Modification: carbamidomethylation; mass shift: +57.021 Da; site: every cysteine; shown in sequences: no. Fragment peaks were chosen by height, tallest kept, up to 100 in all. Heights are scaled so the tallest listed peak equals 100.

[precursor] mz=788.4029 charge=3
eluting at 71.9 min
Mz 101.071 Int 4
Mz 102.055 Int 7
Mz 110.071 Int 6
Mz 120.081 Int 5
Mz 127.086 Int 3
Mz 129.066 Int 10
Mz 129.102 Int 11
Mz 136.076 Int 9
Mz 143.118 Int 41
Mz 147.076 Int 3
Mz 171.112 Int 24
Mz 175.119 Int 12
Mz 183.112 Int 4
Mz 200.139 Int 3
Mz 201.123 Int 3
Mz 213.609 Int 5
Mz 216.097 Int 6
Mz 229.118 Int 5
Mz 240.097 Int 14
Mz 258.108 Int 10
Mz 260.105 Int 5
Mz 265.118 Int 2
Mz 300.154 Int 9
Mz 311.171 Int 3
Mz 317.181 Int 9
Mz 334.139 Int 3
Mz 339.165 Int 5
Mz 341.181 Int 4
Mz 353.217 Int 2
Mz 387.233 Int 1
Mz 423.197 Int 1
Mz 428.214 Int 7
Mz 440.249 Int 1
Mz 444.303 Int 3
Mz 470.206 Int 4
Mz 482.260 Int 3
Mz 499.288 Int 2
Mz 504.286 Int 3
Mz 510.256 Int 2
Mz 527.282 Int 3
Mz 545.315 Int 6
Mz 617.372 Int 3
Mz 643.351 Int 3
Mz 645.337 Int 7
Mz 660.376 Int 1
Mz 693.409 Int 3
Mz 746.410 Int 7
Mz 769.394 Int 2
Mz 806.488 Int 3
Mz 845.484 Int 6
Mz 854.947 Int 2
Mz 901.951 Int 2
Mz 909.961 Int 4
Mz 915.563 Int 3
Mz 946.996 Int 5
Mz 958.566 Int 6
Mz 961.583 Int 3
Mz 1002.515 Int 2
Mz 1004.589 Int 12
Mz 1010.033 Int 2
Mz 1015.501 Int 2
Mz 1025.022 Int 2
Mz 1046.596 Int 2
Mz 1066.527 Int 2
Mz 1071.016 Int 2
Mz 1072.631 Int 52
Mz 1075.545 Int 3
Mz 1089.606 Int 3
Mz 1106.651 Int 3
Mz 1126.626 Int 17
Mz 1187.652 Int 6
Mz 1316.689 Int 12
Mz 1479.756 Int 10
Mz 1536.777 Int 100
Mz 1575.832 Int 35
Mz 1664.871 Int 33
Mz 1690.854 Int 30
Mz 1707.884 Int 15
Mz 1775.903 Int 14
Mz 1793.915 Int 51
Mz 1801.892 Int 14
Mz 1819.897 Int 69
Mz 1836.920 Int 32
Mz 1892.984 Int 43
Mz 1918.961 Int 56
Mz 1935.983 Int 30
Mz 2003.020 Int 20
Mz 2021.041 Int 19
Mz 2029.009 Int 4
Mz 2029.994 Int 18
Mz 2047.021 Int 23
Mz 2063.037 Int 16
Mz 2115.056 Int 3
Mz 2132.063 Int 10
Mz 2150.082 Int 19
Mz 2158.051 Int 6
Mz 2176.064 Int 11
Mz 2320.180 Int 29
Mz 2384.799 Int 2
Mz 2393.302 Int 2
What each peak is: 175.119 y1 +R, 444.303 y3 +IR, 660.376 y5 +SE, 387.233 y6 2+ +L, 1072.631 y8 +WL, 1187.652 y9 +D, 1316.689 y10 +E, 1479.756 y11 +Y, 1536.777 y12 +G, 1707.884 y13 +K[Carbamyl], 1836.920 y14 +E, 1935.983 y15 +V, 769.394 y18 3+ +LEQ, 171.112 b2 +GL, 300.154 b3 +E, 428.214 b4 +Q, 527.282 b5 +V, 643.351 y5-NH3, 1690.854 y13-NH3, 1819.897 y14-NH3, 909.961 y14-H2O 2+, 1918.961 y15-NH3, 2047.021 y16-NH3, 2176.064 y17-NH3, 510.256 b5-NH3, 143.118 a2, 499.288 a5, 183.112 int(LS-H2O), 201.123 int(LS), 229.118 int(VE), 240.097 int(EQ-H2O), 258.108 int(EQ), 101.071 imm. Q, 102.055 imm. E, 136.076 imm. Y
Shortlist: {"GLEQVEK[Carbamyl]GYEDWLLSEIRR": "85%"}
PTMs: carbamylation on K7
Molecular formula: C104H163N29O34
Calculated mass: 2362.1917 Da
Error: -2.1 ppm
Species: Mus musculus
Measured neutral mass: 2362.187 Da
Order taken from the database: W12-L13, S15-E16, I17-R18

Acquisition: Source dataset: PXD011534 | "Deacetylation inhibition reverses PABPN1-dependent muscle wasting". Organism: Mus musculus. Recorded for this sample: genotype: PABPN1 knockdown (shRNA); extract: acetyl-lysine peptide enrichment. The digest was prepared with trypsin. Data were collected on Q Exactive.